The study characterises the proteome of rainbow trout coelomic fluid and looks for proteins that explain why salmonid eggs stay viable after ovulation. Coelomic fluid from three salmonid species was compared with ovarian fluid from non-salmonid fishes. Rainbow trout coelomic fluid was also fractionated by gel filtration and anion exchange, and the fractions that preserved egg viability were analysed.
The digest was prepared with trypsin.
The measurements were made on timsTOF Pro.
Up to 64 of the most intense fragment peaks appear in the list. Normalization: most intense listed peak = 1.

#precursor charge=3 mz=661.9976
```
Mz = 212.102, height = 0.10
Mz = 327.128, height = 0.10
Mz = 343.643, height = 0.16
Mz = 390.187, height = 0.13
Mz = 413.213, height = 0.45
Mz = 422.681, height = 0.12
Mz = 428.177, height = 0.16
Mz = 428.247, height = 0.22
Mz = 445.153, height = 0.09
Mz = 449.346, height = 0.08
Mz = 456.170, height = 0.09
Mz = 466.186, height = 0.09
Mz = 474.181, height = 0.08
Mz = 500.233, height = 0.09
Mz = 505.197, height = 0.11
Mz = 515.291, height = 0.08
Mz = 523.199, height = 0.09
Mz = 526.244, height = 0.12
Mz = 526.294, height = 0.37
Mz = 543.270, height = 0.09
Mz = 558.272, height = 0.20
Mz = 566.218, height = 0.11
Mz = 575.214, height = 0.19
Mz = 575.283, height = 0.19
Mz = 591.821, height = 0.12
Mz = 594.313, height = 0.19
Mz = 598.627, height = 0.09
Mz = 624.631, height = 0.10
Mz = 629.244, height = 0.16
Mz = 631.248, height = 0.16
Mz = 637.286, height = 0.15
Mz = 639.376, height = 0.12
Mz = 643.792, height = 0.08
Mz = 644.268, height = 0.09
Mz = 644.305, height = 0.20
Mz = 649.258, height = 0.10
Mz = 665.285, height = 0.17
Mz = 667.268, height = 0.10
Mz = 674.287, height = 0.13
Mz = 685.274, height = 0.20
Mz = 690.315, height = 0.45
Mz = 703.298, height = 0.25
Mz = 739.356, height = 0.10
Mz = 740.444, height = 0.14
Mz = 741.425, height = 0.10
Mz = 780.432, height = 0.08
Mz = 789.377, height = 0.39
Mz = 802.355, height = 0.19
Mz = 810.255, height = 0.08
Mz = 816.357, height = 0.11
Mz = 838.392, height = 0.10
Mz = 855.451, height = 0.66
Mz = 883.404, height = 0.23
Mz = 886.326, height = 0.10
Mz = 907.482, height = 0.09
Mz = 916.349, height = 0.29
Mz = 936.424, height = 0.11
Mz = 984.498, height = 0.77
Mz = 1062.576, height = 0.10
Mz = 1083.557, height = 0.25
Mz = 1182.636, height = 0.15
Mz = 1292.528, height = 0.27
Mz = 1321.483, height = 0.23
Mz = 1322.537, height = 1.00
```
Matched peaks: y3 at 413.21 | y4 at 526.29 | y5 at 639.38 | y6 at 740.44 | y7 at 855.45 | y8 at 984.50 | y9 at 1083.56 | y10 at 1182.64 | y10²⁺ at 591.82 | b4 at 474.18 | b6 at 703.30 | b7 at 802.36 | b4-H2O at 456.17 | b6-H2O at 685.27 | b8-H2O at 883.40 | int(QTVV) at 428.25
Proposed peptide: EQTDQTVVVEDTIIHEK - 0.99
Calculated monoisotopic mass: 1982.9797 Da | Precursor error: -4.4 ppm | Intensity explained: 36% | Cleavages seen: 10 of 16 | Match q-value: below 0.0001 | Protein match: trypsin (LOC113057136, A0A6P6L670)